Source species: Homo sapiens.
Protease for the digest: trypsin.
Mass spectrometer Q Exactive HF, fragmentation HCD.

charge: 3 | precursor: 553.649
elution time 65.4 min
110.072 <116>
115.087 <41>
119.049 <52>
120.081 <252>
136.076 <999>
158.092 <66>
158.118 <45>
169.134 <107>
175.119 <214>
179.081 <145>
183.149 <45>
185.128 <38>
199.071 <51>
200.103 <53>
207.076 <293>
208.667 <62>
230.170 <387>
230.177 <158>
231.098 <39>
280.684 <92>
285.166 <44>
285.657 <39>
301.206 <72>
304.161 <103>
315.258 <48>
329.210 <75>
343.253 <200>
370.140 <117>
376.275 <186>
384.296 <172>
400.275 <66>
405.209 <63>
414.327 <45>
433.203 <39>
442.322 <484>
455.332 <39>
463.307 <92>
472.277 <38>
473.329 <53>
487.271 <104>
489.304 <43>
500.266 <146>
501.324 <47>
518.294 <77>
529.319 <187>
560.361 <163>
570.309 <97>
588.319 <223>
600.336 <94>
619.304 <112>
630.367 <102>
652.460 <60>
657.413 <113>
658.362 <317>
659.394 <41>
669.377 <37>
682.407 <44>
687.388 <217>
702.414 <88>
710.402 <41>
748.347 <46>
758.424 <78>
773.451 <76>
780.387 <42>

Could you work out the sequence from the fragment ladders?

Precursor (3+) at m/z 553.649: neutral mass 1657.925 Da.

y ladder (C-terminus first), start = water + proton (19.018):
y1 175.119: +156.101 = R
y2 304.161: +129.042 = E
y3 405.209: +101.048 = T
y4 518.294: +113.085 = L/I
y6 702.414: +184.120 = maybe A + L/I; order not shown
y7 773.451: +71.037 = A
From the final y ion to the full peptide (MH+): 885.48 = a stretch of undetermined residues

b ions read from the N-terminal end; the starting point is a proton (1.007):
b2 487.271: +486.264 = maybe A + W, or C(+57.02) + P, or E + Q, after taking off the terminal +229.16; order not shown
b3 588.319: +101.048 = T
b4 687.388: +99.069 = V
b5 758.424: +71.036 = A

From b 758.424, y 773.451 and the neutral mass: 128.06 = Q

Partial sequence: [gap 486.264]TVAQA[gap 184.120]LTER. I and L are not distinguished.

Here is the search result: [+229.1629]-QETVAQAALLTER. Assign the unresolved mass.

486.264 Da is [+229.1629]-QE, whose residues add up to 486.264.
184.120 Da is AL, whose residues add up to 184.121.
Its calculated mass is 1657.920 Da, and the precursor gives 1657.925.

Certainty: 99%
Peak annotations:
m/z 158.092: y(1)-NH3
m/z 175.119: y(1)
m/z 230.170: cleaved tag
m/z 304.161: y(2)
m/z 405.209: y(3)
m/z 487.271: b(2)
m/z 518.294: y(4)
m/z 570.309: b(3)-H2O
m/z 588.319: b(3)
m/z 659.394: a(4)
m/z 669.377: b(4)-H2O
m/z 687.388: b(4)
m/z 702.414: y(6)
m/z 758.424: b(5)
m/z 773.451: y(7)